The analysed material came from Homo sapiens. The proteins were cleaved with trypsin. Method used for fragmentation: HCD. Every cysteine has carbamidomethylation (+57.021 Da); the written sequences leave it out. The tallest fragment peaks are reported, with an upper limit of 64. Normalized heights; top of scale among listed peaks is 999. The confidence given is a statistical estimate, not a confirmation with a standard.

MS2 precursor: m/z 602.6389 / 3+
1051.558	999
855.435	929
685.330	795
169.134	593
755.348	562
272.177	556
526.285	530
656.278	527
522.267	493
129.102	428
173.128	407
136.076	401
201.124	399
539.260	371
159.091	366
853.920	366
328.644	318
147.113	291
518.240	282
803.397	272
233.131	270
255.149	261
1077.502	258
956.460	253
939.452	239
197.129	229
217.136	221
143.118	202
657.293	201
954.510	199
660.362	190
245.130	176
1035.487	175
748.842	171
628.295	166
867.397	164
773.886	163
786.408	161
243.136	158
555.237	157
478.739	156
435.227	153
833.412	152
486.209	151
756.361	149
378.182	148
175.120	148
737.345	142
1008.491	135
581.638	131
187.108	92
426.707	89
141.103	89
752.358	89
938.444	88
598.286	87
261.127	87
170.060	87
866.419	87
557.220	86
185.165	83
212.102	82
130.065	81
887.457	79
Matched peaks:
147.113  y1 +K
522.267  y5
685.330  y6 +Y
855.435  y8 +GL
954.510  y9 +V
1051.558  y10 +P
526.285  y10(2+)
803.397  y15(2+)
853.920  y16(2+) +T
201.124  b2 +VT
656.278  b6
328.644  b6(2+)
755.348  b7 +V
378.182  b7(2+)
426.707  b8(2+) +P
1008.491  b10 +VG
129.102  y1-18
737.345  b7-18
173.128  a2
169.134  internal VP-28
197.129  internal VP
136.076  imm(Y)
Best hit: VTM(ox)NGHVPVGLYGNGFK (confidence 0.99)
Mods: oxidation on M3 | Elemental formula: C81H124N22O23S | Monoisotopic mass: 1804.8930 Da | Share of listed intensity explained: 56% | Source protein: MORC family CW-type zinc finger protein 3 (MORC3, Q14149) | Protein positions: 89-105 | Species: Homo sapiens | Observed mass: 1804.895 Da | Residues whose order the peaks leave open: M3-H6, G13-F16